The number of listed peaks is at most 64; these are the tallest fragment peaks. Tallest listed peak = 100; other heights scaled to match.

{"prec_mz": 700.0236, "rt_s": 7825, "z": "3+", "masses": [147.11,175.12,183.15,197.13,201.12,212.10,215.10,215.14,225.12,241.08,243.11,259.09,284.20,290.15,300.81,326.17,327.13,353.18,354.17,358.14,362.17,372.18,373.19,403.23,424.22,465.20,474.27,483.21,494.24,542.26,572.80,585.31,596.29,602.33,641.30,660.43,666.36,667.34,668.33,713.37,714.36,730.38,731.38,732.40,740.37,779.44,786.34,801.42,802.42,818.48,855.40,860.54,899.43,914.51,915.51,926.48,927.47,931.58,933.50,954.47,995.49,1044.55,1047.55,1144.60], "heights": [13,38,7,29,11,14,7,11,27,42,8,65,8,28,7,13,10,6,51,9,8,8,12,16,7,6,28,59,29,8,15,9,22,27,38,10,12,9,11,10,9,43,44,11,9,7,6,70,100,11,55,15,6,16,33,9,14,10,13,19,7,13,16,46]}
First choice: HGDLAFVDVPNDSPFQIVK
Posterior probability: 99%
Precursor mass error: -2.0 ppm
Share of listed intensity explained: 24%
Bonds covered: 10 of 18
Source protein: Arginase-1 (Arg1, P07824)
Location: 50-68
Cleavage: one end was not made by the enzyme
Fragment assignments:
m/z 147.11: y1+
m/z 212.10: b4++
m/z 327.13: int PND
m/z 362.17: int FVD
m/z 373.19: int PFQ
m/z 494.24: b5+
m/z 572.80: y10++
m/z 641.30: b6+
m/z 740.37: b7+
m/z 818.48: y7+
m/z 855.40: b8+
m/z 926.48: a9+
m/z 933.50: y8+
m/z 954.47: b9+
m/z 1047.55: y9+
m/z 1144.60: y10+

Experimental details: The analysed material came from Rattus norvegicus. Sample details: strain: Sprague-Dawley; material: liver; treatment: none (standard diet alone); dose: 0 mg/kg body weight; medium: standard diet; time: 12 weeks. Digestion: trypsin. Acquisition: HCD on Q Exactive.